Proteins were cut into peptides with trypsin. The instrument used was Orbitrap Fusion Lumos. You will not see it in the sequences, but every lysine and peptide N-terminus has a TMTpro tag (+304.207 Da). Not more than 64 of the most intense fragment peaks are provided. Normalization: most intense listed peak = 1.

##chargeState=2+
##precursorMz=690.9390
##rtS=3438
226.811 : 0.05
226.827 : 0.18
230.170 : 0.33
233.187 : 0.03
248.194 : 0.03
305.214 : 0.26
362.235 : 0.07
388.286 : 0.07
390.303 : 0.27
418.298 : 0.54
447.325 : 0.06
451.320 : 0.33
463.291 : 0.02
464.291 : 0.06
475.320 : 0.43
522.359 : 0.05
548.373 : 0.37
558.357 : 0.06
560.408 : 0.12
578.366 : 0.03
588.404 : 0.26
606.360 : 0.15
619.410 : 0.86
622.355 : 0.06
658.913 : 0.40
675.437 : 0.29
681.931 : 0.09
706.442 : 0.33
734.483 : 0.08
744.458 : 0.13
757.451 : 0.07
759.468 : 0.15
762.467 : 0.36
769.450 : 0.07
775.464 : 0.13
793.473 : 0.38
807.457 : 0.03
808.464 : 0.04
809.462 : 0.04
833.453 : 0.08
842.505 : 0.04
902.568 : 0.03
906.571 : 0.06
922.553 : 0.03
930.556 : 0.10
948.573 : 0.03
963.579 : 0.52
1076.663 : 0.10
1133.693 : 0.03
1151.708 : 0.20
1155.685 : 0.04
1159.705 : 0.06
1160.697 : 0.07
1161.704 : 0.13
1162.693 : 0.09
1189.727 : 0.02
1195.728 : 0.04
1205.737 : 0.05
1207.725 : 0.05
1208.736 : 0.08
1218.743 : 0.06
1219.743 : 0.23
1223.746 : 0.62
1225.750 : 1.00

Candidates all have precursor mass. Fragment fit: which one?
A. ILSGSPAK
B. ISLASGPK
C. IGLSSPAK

IGLSSPAK, candidate C.

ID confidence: 99%
Fragment matches: {"451.32": "y1", "522.36": "y2", "619.41": "y3", "706.44": "y4", "793.47": "y5", "963.58": "y7", "418.30": "b1", "475.32": "b2", "588.40": "b3", "675.44": "b4", "762.47": "b5", "930.56": "b7", "775.46": "y5-H2O", "744.46": "b5-H2O", "390.30": "a1", "447.33": "a2", "560.41": "a3", "902.57": "a7", "681.93": "parent-H2O²⁺", "305.21": "cleaved tag"}